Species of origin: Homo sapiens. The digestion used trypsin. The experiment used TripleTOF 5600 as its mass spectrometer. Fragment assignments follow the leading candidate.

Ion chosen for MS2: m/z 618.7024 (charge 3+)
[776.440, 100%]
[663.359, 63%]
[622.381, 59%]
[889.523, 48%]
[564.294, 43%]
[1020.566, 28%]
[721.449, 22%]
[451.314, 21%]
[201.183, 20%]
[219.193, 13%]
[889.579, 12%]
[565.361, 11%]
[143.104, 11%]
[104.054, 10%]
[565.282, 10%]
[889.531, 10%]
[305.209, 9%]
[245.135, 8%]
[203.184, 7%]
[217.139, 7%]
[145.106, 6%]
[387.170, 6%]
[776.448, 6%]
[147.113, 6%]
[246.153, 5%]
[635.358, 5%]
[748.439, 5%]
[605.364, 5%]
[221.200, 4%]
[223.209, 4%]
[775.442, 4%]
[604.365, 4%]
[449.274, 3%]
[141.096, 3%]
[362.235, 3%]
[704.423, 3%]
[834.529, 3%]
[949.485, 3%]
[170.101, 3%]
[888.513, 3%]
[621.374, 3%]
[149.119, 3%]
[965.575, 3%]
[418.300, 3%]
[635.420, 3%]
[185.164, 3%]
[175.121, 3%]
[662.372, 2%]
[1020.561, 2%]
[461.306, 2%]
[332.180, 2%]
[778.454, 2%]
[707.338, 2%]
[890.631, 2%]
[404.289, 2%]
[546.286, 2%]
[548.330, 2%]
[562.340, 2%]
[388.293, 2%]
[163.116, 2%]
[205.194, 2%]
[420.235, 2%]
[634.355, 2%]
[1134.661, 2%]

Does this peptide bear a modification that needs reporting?
Yes. Reportable: an iTRAQ 8-plex tag on the N-terminus and an iTRAQ 8-plex tag on K12.

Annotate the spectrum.
451.314 y1, 565.361 y2, 622.381 y3, 721.449 y4, 834.529 y5, 965.575 y6, 362.235 b1, 449.274 b2, 564.294 b3, 663.359 b4, 776.448 b5, 889.531 b6, 1020.566 b7, 548.330 y2-17, 605.364 y3-17, 704.423 y4-17, 546.286 b3-18, 104.054 imm. M

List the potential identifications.
(itraq8)-GSDVIIMLVGNK(itraq8) - near certain

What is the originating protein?
Ras-related protein Rab-6A (RAB6A, P20340), residues 116 to 127; it is shared, with other genes numbering 1.